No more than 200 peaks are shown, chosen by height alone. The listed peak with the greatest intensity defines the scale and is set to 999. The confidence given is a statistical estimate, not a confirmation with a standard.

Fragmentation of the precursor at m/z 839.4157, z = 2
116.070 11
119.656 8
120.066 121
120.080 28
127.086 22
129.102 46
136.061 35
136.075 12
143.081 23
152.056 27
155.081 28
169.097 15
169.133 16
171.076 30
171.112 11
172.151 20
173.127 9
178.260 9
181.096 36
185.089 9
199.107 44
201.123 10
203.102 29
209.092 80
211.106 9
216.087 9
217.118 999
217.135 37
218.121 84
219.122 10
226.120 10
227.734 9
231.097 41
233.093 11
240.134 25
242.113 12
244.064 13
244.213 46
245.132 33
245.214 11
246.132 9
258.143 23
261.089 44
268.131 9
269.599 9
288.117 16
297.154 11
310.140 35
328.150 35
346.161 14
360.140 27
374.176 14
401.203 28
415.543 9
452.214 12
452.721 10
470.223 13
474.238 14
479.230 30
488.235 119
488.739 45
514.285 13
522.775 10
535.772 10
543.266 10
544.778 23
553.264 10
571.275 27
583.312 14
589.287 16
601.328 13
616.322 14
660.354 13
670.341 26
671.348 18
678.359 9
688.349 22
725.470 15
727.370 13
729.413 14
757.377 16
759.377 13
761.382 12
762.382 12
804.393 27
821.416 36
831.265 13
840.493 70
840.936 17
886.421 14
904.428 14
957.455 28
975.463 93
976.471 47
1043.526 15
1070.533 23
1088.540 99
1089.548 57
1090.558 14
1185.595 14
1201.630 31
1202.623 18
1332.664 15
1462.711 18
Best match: TEEKTVSEALLMEPT
Reliability: almost certain
Close rivals: none in contention
Backbone bonds with an ion: 12 of 14
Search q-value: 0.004
Organism: Homo sapiens
Observed mass: 1676.817 Da
Peak identities: 120.066 (y1) | 217.118 (y2) | 346.161 (y3) | 231.097 (b2) | 360.140 (b3) | 488.235 (b4) | 589.287 (b5) | 688.349 (b6) | 904.428 (b8) | 452.721 (b8++) | 975.463 (b9) | 1088.540 (b10) | 544.778 (b10++) | 1201.630 (b11) | 601.328 (b11++) | 1332.664 (b12) | 199.107 (y2-H2O) | 328.150 (y3-H2O) | 470.223 (b4-H2O) | 571.275 (b5-H2O) | 670.341 (b6-H2O) | 757.377 (b7-H2O) | 886.421 (b8-H2O) | 957.455 (b9-H2O) | 479.230 (b9-H2O++) | 1070.533 (b10-H2O) | 535.772 (b10-H2O++) | 203.102 (a2) | 660.354 (a6) | 173.127 (int TV-CO) | 201.123 (int TV) | 217.135 (int LM-CO) | 233.093 (int ME-CO) | 240.134 (int EK-H2O) | 245.132 (int LM) | 258.143 (int EK) | 261.089 (int ME) | 288.117 (int SEA) | 374.176 (int LME) | 401.203 (int SEAL) | 218.121 (y2 iso1) | 219.122 (y2 iso2) | 671.348 (b6-H2O iso1) | 976.471 (b9 iso1) | 1089.548 (b10 iso1) | 1090.558 (b10 iso2) | 1202.623 (b11 iso1)

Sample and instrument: Sample from Homo sapiens. Recorded for this sample: material: kidney tumour tissue; clinical group: renal cell carcinoma; extract: HLA class I immunopeptides (W6/32 immunoprecipitation); fraction: 4. Take into account that no protease digestion was applied to these peptides. Run on Q Exactive HF.